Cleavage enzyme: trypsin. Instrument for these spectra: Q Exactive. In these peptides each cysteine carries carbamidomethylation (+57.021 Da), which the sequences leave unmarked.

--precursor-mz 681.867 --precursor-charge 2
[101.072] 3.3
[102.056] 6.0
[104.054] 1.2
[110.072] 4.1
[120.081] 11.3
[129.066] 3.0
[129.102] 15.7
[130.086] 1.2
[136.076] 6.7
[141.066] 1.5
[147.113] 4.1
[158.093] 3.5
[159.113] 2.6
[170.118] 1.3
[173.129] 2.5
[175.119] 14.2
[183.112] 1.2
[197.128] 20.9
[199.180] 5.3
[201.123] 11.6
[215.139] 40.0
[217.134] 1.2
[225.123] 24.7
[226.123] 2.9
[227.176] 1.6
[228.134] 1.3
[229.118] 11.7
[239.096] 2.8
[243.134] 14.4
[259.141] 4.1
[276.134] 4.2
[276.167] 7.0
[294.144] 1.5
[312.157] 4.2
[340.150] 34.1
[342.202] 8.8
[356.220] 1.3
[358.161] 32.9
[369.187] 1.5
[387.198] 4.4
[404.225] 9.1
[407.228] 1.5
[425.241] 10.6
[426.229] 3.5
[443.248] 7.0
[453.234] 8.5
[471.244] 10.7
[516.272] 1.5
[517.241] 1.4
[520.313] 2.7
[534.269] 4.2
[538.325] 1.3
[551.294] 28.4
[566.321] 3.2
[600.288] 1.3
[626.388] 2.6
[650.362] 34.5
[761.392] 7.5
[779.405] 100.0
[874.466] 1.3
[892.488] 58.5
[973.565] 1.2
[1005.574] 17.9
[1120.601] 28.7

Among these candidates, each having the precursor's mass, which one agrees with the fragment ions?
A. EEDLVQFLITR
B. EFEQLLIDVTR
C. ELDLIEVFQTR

The answer is C, ELDLIEVFQTR. Matched b and y ions per candidate: 2 for A, 2 for B and 12 for C.

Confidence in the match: 0.99
Interpreted peaks: 101.07 (Imm-Q), 102.06 (a_1+), 120.08 (Imm-F), 158.09 (y_1-NH3+), 175.12 (y_1+), 199.18 (int. LI-CO), 201.12 (int. LD-CO), 215.14 (a_2+), 225.12 (b_2-H2O+), 227.18 (int. LI), 229.12 (int. LD), 243.13 (b_2+), 259.14 (y_2-NH3+), 276.13 (int. FQ), 276.17 (y_2+), 340.15 (b_3-H2O+), 342.20 (int. LDL), 356.22 (int. LIE), 358.16 (b_3+), 387.20 (y_3-NH3+), 404.23 (y_3+), 443.25 (a_4+), 453.23 (b_4-H2O+), 471.24 (b_4+), 534.27 (y_4-NH3+), 551.29 (y_4+), 566.32 (b_5-H2O+), 650.36 (y_5+), 761.39 (y_6-H2O+), 779.41 (y_6+), 892.49 (y_7+), 1005.57 (y_8+), 1120.60 (y_9+)